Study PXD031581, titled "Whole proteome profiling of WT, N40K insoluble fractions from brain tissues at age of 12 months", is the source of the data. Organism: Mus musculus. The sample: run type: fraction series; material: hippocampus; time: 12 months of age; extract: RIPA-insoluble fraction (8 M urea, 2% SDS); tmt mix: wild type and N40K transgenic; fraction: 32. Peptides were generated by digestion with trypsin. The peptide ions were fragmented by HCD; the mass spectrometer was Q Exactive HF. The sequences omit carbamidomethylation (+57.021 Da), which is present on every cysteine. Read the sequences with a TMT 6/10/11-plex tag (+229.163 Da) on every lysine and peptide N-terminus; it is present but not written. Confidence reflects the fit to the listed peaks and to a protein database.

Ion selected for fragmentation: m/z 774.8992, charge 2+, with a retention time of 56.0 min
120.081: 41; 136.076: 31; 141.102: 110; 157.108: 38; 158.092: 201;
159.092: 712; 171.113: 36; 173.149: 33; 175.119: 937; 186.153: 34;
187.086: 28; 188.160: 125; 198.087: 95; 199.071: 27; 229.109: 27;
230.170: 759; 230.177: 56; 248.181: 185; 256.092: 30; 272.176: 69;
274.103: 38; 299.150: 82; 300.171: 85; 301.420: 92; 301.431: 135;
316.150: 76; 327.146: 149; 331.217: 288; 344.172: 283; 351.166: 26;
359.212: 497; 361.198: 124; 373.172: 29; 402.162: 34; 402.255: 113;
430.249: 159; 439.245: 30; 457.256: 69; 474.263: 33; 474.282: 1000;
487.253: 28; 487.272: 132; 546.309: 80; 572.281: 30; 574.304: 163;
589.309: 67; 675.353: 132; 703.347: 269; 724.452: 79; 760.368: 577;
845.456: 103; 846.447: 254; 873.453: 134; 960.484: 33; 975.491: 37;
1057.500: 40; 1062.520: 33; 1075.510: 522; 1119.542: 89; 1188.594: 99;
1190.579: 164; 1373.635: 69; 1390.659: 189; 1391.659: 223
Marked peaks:
ion	m/z
y3	474.282
y1	175.119
cleaved tag	230.170
W immonium	159.092
b6	760.368
b9	1075.510
b1	359.212
a1	331.217
y2-17	344.172
b5	703.347
y7	846.447
y1-17	158.092
y11	1190.579
b4	574.304
b2	430.249
b7	873.453
b3	487.272
a5	675.353
y2	361.198
a2	402.255
a7	845.456
b10	1188.594
y10	1119.542
int LW	300.171
a4	546.309
int ISD	316.150
int LW-28	272.176
y3-17	457.256
y4	589.309
b9-18	1057.500
y1-18	157.108
int GSE	274.103
y8	975.491
int GI	171.113
y9	1062.520
b8	960.484
int GSE-18	256.092
y4-17	572.281
int GISD	373.172
Candidates: {"EAGSEGISDLWR": "99%"}
Modifications: only the fixed ones; Molecular formula: C64[13C]4H106N17[15N]O23; Monoisotopic mass: 1547.7783 Da; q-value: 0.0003; Protein: RIKEN cDNA 4933427D14 gene (4933427D14Rik, A0A0N4SUT6); Residues: 783-794; Protein's organism: Mus musculus